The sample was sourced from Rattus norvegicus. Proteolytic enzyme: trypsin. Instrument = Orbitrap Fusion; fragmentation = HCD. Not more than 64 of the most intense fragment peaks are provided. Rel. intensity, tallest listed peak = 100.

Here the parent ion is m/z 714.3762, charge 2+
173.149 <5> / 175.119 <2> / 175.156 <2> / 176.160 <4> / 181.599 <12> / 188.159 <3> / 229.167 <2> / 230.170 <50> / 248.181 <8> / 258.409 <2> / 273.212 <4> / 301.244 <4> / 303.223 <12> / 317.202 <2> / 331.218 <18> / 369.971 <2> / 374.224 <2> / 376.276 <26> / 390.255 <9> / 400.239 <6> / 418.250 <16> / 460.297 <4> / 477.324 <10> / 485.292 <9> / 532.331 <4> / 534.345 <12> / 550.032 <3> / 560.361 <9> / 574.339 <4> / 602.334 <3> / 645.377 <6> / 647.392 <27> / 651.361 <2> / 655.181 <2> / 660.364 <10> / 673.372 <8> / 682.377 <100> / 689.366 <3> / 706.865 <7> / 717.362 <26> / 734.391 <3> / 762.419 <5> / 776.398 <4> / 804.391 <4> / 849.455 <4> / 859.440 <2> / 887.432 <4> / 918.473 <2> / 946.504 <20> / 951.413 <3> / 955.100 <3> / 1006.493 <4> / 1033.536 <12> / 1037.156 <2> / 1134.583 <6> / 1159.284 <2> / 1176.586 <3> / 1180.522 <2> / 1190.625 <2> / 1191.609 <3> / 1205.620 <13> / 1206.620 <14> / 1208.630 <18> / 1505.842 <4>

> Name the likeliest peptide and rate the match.
[TMT6plex]-TSPSDSM[Oxidation]TK[TMT6plex] - confident, 99%

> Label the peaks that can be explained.
230.170 = intact tag | 303.223 = a(1) | 331.218 = b(1) | 376.276 = y(1) | 390.255 = a(2) | 400.239 = b(2)-H2O | 418.250 = b(2) | 460.297 = y(2)-NH3 | 477.324 = y(2) | 560.361 = y(3)-CH4SO | 574.339 = a(4) | 602.334 = b(4) | 647.392 = y(4)-CH4SO | 682.377 = precursor-CH4SO^2 | 689.366 = a(5) | 717.362 = b(5) | 762.419 = y(5)-CH4SO | 776.398 = a(6) | 804.391 = b(6) | 849.455 = y(6)-CH4SO | 887.432 = b(7)-CH4SO | 946.504 = y(7)-CH4SO | 1033.536 = y(8)-CH4SO

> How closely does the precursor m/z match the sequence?
m/z calculated: 714.3762. Resulting error: -0.1 ppm.

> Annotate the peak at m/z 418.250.
The identity of the m/z 418.250 peak is b(2): the first 2 residues (TS), charge 1+.

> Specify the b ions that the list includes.
b1, b2, b4, b5 and b6.